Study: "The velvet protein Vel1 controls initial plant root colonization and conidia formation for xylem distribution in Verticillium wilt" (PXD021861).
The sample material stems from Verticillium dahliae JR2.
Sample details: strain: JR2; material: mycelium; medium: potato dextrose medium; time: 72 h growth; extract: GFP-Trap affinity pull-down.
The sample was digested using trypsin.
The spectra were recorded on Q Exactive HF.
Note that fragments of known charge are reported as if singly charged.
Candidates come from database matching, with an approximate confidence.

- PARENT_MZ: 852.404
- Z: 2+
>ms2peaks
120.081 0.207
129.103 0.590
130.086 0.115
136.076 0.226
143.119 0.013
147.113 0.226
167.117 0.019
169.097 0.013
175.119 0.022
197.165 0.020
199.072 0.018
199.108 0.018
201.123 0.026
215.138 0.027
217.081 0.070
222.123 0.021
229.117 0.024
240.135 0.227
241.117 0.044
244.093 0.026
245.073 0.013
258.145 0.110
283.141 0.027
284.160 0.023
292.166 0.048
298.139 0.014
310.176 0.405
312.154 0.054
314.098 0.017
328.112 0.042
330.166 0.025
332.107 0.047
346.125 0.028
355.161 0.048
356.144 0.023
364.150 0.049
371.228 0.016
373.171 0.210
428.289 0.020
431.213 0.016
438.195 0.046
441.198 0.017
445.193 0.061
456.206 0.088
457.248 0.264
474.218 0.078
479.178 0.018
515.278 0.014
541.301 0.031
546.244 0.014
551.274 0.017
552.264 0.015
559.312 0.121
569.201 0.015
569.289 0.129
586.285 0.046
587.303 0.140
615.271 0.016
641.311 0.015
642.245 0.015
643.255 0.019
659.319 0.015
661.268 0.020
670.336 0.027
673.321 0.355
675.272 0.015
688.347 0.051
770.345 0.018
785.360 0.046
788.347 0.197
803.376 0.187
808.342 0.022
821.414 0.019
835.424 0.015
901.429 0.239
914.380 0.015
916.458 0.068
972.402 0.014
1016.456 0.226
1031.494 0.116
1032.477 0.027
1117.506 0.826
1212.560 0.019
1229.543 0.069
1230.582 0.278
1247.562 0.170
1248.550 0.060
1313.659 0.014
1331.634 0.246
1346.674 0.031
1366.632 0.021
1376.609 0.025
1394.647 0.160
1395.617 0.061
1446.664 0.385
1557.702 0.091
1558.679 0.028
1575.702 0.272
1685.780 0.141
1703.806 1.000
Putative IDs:
1. KEDTITDIDSEFYK, confident
Modifications: none
Intensity explained: 90%
Cleavages seen: 13 of 13
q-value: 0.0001
Identified fragments: 147.113 [y1 +K]; 310.176 [y2 +Y]; 457.248 [y3 +F]; 586.285 [y4 +E]; 673.321 [y5 +S]; 788.347 [y6 +D]; 901.429 [y7 +I]; 1016.456 [y8 +D]; 1117.506 [y9 +T]; 1230.582 [y10 +I]; 1331.634 [y11 +T]; 1446.664 [y12 +D]; 1575.702 [y13 +E]; 258.145 [b2 +KE]; 373.171 [b3 +D]; 474.218 [b4 +T]; 587.303 [b5 +I]; 688.347 [b6 +T]; 803.376 [b7 +D]; 916.458 [b8 +I]; 1031.494 [b9 +D]; 1247.562 [b11 +SE]; 1394.647 [b12 +F]; 1557.702 [b13 +Y]; 129.103 [y1-H2O]; 130.086 [y1-NH3]; 292.166 [y2-H2O]; 770.345 [y6-H2O]; 1558.679 [y13-NH3]; 240.135 [b2-H2O]; 241.117 [b2-NH3]; 355.161 [b3-H2O]; 356.144 [b3-NH3]; 456.206 [b4-H2O]; 569.289 [b5-H2O]; 670.336 [b6-H2O]; 785.360 [b7-H2O]; 1229.543 [b11-H2O]; 1376.609 [b12-H2O]; 559.312 [a5]; 1366.632 [a12]; 1703.806 [precursor]; 199.072 [DT-H2O internal]; 201.123 [DI-CO internal]; 215.138 [TI internal]; 217.081 [DT internal]; 229.117 [DI internal]; 312.154 [DTI-H2O internal]; 314.098 [DSE-H2O internal]; 328.112 [EDT-H2O internal]; 330.166 [DTI internal]; 332.107 [DSE internal]; 346.125 [EDT internal]; 364.150 [SEF internal]; 431.213 [DTIT internal]; 445.193 [TDID internal]; 479.178 [DSEF internal]; 120.081 [imm. F]; 136.076 [imm. Y]